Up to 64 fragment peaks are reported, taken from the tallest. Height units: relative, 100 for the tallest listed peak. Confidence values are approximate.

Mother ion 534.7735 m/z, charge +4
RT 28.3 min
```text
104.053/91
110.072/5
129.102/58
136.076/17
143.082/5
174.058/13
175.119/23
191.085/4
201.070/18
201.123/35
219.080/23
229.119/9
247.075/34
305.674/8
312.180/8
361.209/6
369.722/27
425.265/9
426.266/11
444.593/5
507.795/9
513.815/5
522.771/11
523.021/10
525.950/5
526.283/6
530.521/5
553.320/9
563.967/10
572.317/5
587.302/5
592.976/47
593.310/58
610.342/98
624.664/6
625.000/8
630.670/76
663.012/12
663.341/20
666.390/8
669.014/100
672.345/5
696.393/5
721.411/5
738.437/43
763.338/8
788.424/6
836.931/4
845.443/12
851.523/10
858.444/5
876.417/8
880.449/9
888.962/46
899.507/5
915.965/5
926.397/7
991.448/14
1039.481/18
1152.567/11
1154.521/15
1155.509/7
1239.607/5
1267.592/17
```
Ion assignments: [(104.053, "immonium M"), (110.072, "immonium H"), (136.076, "immonium Y"), (175.119, "y1"), (201.123, "LS internal"), (219.080, "a2"), (229.119, "DL internal"), (247.075, "b2"), (305.674, "y5²⁺"), (312.180, "y2"), (361.209, "y6-NH3²⁺"), (369.722, "y6²⁺"), (425.265, "y3"), (426.266, "y7²⁺"), (507.795, "y8²⁺"), (525.950, "y12³⁺"), (526.283, "y12³⁺ iso1"), (553.320, "y4"), (563.967, "y13³⁺"), (572.317, "y9²⁺"), (592.976, "y14³⁺"), (593.310, "y5-NH3"), (610.342, "y5"), (630.670, "y15³⁺"), (669.014, "y16³⁺"), (721.411, "y6-NH3"), (738.437, "y6"), (788.424, "y12²⁺"), (836.931, "y13-NH3²⁺"), (845.443, "y13²⁺"), (851.523, "y7"), (880.449, "y14-NH3²⁺"), (888.962, "y14²⁺")]
Peptide: MDLSNFREEYLKGQLHR 0.99
Formula: C93H146N28O28S
Theoretical neutral mass: 2135.0582 Da
Error: +3.1 ppm
Share of listed intensity explained: 72%
Backbone bonds with an ion: 14 of 16
Taxon: Akkermansia muciniphila
Observed mass: 2135.065 Da

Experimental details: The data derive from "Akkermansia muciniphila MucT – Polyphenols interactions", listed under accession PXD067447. The sample was prepared from Akkermansia muciniphila ATCC BAA-835. Sample conditions: strain: MucT (ATCC BAA-835); material: cells; medium: basal medium; treatment: vehicle control; time: 12 h. Digested with trypsin. Fragmentation was carried out by HCD, with Orbitrap Exploris 480 as the instrument.